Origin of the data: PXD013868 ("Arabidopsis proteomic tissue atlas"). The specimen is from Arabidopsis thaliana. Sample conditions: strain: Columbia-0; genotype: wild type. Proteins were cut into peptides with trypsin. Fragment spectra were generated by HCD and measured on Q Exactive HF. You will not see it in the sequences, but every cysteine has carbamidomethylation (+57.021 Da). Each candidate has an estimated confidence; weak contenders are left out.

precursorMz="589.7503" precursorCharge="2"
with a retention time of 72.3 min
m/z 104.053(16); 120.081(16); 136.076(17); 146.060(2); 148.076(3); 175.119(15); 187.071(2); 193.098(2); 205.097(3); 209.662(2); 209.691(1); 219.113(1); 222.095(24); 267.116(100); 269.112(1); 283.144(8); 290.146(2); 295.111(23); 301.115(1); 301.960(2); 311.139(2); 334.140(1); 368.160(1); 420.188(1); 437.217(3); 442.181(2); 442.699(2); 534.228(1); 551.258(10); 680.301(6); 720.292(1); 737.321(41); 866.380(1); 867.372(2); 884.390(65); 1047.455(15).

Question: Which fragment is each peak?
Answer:
  175.119 y1
  290.146 y2
  437.217 y3
  551.258 y4
  680.301 y5
  737.321 y6
  884.390 y7
  442.699 y7^2
  1047.455 y8
  295.111 b2
  442.181 b3
  420.188 y3-NH3
  534.228 y4-NH3
  720.292 y6-NH3
  866.380 y7-H2O
  867.372 y7-NH3
  267.116 a2
  187.071 int(GE)
  205.097 int(FG)
  283.144 int(YF-CO)
  301.115 int(GEN)
  311.139 int(YF)
  334.140 int(FGE)
  368.160 int(YFG)
  104.053 M immonium
  120.081 F immonium
  136.076 Y immonium

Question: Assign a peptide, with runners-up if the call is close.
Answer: MYFGENFDR (99%)

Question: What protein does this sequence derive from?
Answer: Berberine bridge enzyme-like 2 (At1g11770, Q9SA99), residues 498 to 506 (other genes whose proteins hold it: 2).